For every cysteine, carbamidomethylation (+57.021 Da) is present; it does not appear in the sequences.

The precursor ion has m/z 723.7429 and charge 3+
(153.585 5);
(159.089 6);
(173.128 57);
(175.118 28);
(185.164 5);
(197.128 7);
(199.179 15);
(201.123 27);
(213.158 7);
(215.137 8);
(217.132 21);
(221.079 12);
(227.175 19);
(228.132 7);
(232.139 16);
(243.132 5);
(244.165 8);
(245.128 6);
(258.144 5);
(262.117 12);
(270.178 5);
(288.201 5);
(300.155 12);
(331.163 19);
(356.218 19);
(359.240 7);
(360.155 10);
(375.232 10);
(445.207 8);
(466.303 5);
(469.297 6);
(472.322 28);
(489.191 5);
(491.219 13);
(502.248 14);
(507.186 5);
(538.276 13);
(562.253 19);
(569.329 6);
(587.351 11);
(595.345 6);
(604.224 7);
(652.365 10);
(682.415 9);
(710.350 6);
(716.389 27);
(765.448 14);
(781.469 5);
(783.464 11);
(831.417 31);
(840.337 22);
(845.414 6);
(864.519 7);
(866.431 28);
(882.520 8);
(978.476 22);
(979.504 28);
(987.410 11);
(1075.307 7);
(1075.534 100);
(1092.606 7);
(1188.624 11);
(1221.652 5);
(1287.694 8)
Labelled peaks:
* 175.118 = y1
* 288.201 = y2
* 359.240 = y3
* 472.322 = y4
* 587.351 = y5
* 716.389 = y6
* 831.417 = y7
* 978.476 = y8
* 1075.534 = y9
* 538.276 = y9^2
* 1188.624 = y10
* 1287.694 = y11
* 201.123 = b2
* 783.464 = b8
* 882.520 = b9
* 569.329 = y5-18
* 595.345 = b6-18
* 652.365 = b7-18
* 765.448 = b8-18
* 864.519 = b9-18
* 173.128 = a2
* 185.164 = VL-28 internal
* 213.158 = VL internal
* 215.137 = EL-28 internal
* 217.132 = PF-28 internal
* 243.132 = EL internal
* 245.128 = PF internal
* 270.178 = VLG internal
* 300.155 = LGE internal
* 360.155 = PFD internal
* 604.224 = PFDED internal
Best candidate: TVLGELGLVVIPFDEDLALR (99%)
Mods: none
Chemical formula: C100H165N23O30
Calculated monoisotopic mass: 2168.2093 Da
Bonds covered: 13 of 19
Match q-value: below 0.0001
From protein: PIN domain-containing protein (NITMOv2_3011, A0A0K2GEP3)
Position in protein: 57-76
Species: Nitrospira moscoviensis
Apparently also in the isolation window: LLEIIGVYGDSLR (2+, m/z 724.41): b2 227.175, b3 356.218, y3 375.232, b4 469.297, y8 866.431, y10 1092.606

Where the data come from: In terms of species, the sample is from Nitrospira moscoviensis. The proteins underwent trypsin digestion. Run on Q Exactive.